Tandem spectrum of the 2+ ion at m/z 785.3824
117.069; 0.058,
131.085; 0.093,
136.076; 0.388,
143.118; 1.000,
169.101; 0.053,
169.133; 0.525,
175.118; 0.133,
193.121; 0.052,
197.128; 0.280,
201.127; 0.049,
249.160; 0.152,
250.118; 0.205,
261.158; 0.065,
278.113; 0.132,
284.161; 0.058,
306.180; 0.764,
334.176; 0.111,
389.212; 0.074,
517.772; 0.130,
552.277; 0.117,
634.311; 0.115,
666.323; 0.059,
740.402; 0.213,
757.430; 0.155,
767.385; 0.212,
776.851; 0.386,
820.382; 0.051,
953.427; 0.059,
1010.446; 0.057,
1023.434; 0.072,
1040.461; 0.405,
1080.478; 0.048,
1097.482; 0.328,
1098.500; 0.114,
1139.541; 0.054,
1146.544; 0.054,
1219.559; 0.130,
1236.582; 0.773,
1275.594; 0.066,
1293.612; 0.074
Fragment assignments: immonium Y = 136.076; a1 = 143.118; PV-28 internal = 169.133; PV internal = 197.128; NY-28 internal = 250.118; NY internal = 278.113; PVS internal = 284.161; a2 = 306.180; b2 = 334.176; y3 = 389.212; y4 = 552.277; y5 = 666.323; y8 = 953.427; y9-17 = 1023.434; y9 = 1040.461; y10 = 1139.541; y11-17 = 1219.559; y11 = 1236.582
Rank 1: [Carbamidomethyl]-IYPVSGETNYNQK [fair]

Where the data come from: Digest: trypsin. Peptides were fragmented with HCD and the spectra were recorded on Orbitrap Fusion Lumos.